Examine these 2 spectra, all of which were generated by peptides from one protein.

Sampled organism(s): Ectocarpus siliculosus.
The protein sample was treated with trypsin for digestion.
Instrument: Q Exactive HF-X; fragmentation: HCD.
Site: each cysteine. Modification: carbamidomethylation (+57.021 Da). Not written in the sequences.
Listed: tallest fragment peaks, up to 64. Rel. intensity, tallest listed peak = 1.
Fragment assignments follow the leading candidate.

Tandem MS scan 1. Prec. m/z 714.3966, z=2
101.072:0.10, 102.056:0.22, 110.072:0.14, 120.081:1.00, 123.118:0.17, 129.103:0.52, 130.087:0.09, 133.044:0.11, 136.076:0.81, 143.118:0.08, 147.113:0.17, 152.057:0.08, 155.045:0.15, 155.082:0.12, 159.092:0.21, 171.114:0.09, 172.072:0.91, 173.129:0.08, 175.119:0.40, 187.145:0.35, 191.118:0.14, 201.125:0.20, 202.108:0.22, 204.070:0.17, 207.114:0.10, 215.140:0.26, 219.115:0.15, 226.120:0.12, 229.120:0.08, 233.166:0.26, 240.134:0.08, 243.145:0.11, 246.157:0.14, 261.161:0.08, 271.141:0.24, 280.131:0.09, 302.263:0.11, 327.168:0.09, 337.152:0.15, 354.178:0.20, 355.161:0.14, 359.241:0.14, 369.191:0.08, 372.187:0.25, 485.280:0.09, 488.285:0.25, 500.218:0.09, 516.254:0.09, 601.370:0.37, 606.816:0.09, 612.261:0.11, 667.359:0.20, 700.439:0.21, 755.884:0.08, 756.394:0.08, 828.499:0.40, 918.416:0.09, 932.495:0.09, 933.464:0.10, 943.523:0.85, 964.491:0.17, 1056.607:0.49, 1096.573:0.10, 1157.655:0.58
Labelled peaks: 175.119: y1, 246.157: y2, 359.241: y3, 488.285: y4, 601.370: y5, 700.439: y6, 828.499: y7, 943.523: y8, 1056.607: y9, 1157.655: y10, 172.072: b2, 271.141: b3, 372.187: b4, 155.045: b2-NH3, 354.178: b4-H2O, 355.161: b4-NH3, 243.145: a3, 173.129: int(VT-CO), 187.145: int(TL-CO), 201.125: int(VT), 215.140: int(TL), 229.120: int(LD), 101.072: Imm-Q, 102.056: Imm-E
Peptide call: GNVTLDQVIEIAR
P(correct): 0.99

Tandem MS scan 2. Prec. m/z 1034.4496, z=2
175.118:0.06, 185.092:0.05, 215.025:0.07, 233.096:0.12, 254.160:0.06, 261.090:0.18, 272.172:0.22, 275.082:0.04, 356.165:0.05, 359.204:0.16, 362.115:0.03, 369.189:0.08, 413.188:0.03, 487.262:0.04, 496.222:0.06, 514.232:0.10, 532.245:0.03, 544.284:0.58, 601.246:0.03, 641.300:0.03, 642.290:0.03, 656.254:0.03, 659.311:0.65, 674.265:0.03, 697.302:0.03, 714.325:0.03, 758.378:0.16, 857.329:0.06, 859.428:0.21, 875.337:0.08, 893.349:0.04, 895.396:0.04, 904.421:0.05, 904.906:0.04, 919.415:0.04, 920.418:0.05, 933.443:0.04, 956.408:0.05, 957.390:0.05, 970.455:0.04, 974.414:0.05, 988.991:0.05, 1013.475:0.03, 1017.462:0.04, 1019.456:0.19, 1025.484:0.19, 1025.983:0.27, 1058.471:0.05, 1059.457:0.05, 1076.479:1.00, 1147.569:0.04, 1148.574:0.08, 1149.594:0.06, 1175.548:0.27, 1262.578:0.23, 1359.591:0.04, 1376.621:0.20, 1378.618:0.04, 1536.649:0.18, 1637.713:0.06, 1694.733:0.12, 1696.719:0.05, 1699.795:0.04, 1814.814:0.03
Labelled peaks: 175.118: y1, 272.172: y2, 359.204: y3, 487.262: y4, 544.284: y5, 659.311: y6, 758.378: y7, 859.428: y8, 1019.456: y9, 1076.479: y10, 1175.548: y11, 1262.578: y12, 1376.621: y13, 1536.649: y14, 1637.713: y15, 1694.733: y16, 261.090: b2, 532.245: b5, 893.349: b8, 254.160: y2-H2O, 641.300: y6-H2O, 642.290: y6-NH3, 1058.471: y10-H2O, 1059.457: y10-NH3, 1359.591: y13-NH3, 895.396: y17-H2O 2+, 356.165: b3-H2O, 413.188: b4-H2O, 514.232: b5-H2O, 674.265: b6-H2O, 875.337: b8-H2O, 974.414: b9-H2O, 233.096: a2, 185.092: int(SP), 275.082: int(CN), 362.115: int(CNS)
Peptide call: EMLGTCNSVGCTVN[Deamidated]GQSPR
P(correct): 0.99

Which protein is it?
60S ribosomal protein L12 (Esi_0194_0014, D7FPM0).

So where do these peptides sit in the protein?
GNVTLDQVIEIAR (102-114), EMLGTCNSVGCTVNGQSPR (131-149).

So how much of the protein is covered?
Of 165 residues, they cover 32 (19%).